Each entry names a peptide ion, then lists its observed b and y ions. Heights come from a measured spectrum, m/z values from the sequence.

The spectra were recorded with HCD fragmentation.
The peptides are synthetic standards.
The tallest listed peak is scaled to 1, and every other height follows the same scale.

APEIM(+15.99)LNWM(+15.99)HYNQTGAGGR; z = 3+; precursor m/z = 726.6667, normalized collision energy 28
(169.0972,0.434) [b_2];
(175.1190,0.094) [y_1];
(298.1397,0.661) [b_3];
(360.1990,0.057) [y_4];
(411.2238,0.094) [b_4];
(417.2205,0.113) [y_5];
(518.2681,0.302) [y_6];
(530.7496,0.264) [y_10++];
(558.2592,0.245) [b_5];
(628.2836,0.208) [b_10++];
(646.3267,0.226) [y_7];
(697.3069,0.321) [y_12++];
(754.3284,0.491) [y_13++];
(760.3696,0.585) [y_8];
(810.8704,0.491) [y_14++];
(884.3881,1.000) [y_15++];
(923.4330,0.415) [y_9];
(940.9302,0.642) [y_16++];
(973.9298,0.321) [b_17++];
(1005.4515,0.566) [y_17++];
(1053.9778,0.094) [y_18++];
(1060.4918,0.264) [y_10]

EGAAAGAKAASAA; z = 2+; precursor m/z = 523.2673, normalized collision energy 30
(161.0921,0.570) [y_2];
(187.0713,0.150) [b_2];
(248.1241,0.200) [y_3];
(258.1085,0.360) [b_3];
(329.1456,0.340) [b_4];
(390.1983,0.140) [y_5];
(400.1827,0.290) [b_5];
(443.2249,0.190) [b_11++];
(518.2933,0.280) [y_6];
(528.2413,0.100) [b_7];
(589.3304,0.230) [y_7];
(646.3519,1.000) [y_8];
(656.3362,0.100) [b_8];
(717.3890,0.540) [y_9];
(727.3734,0.140) [b_9];
(798.4105,0.330) [b_10];
(885.4424,0.570) [b_11];
(956.4796,0.140) [b_12]

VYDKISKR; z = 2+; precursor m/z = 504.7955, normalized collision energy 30
(175.1190,0.250) [y_1];
(263.1390,0.200) [b_2];
(303.2139,0.030) [y_2];
(316.2161,0.180) [y_5++];
(373.7296,0.380) [y_6++];
(378.1660,0.120) [b_3];
(390.2459,0.320) [y_3];
(455.2613,1.000) [y_7++];
(503.3300,0.470) [y_4];
(506.2609,0.050) [b_4];
(619.3450,0.100) [b_5];
(631.4250,0.320) [y_5];
(706.3770,0.030) [b_6];
(746.4519,0.910) [y_6];
(834.4720,0.030) [b_7];
(909.5153,0.170) [y_7]

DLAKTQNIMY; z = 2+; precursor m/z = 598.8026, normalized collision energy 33
(182.0812,1.000) [y_1];
(229.1183,0.350) [b_2];
(300.1554,0.080) [b_3];
(313.1216,0.480) [y_2];
(329.1819,0.020) [b_6++];
(386.2034,0.190) [b_7++];
(428.2504,0.050) [b_4];
(442.7455,0.050) [b_8++];
(508.2657,0.060) [b_9++];
(529.2980,0.060) [b_5];
(657.3566,0.150) [b_6];
(771.3995,0.590) [b_7];
(884.4836,0.220) [b_8];
(897.4499,0.040) [y_7];
(968.4870,0.050) [y_8];
(1015.5241,0.040) [b_9]

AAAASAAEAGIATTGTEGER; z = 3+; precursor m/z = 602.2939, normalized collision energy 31
(143.0815,0.869) [b_2];
(175.1190,0.322) [y_1];
(214.1186,1.000) [b_3];
(285.1557,0.202) [b_4];
(361.1830,0.107) [y_3];
(372.1878,0.250) [b_5];
(443.2249,0.167) [b_6];
(591.2733,0.095) [y_5];
(643.3046,0.083) [b_8];
(648.2947,0.167) [y_6];
(749.3424,0.107) [y_7];
(771.3632,0.107) [b_10];
(796.3815,0.048) [y_17++];
(850.3901,0.298) [y_8];
(921.4272,0.417) [y_9];
(1034.5112,0.060) [y_10];
(1091.5327,0.167) [y_11];
(1162.5698,0.048) [y_12]